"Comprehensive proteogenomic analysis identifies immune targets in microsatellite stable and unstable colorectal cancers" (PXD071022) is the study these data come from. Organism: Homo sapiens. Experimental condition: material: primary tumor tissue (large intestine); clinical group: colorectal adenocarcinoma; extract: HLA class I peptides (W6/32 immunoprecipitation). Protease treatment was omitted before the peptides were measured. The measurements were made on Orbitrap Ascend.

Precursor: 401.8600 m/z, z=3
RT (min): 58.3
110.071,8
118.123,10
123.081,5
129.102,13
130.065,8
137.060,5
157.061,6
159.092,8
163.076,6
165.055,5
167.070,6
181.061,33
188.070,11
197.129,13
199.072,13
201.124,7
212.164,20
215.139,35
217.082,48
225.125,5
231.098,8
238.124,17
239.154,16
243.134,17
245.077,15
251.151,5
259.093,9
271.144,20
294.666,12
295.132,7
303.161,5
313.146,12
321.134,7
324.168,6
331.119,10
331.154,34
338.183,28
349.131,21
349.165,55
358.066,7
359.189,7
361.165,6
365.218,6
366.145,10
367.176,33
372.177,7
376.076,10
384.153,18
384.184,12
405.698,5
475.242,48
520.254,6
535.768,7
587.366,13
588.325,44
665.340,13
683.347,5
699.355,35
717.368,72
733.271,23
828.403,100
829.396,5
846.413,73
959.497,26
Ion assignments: y2 (338.18) | y3 (475.24) | y3^2 (238.12) | y4 (588.33) | y4^2 (294.67) | y5 (717.37) | y5^2 (359.19) | y6 (846.41) | y7 (959.50) | b2 (245.08) | y5-H2O (699.36) | y6-H2O (828.40) | y8-H2O^2 (535.77) | a2 (217.08) | int. EL-CO (215.14) | int. EL-H2O (225.13) | int. EE-CO (231.10) | int. EL (243.13) | int. LH (251.15) | int. EE (259.09) | int. ELE (372.18) | H immonium (110.07)
Candidate: DELEELHRY
Match confidence: 99%
Competing matches: -
Modified residues: none
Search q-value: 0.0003
From protein: Nesprin-2 (SYNE2, Q8WXH0)
Measured neutral mass: 1202.558 Da
Residues the ladder does not order: D1-E2, R8-Y9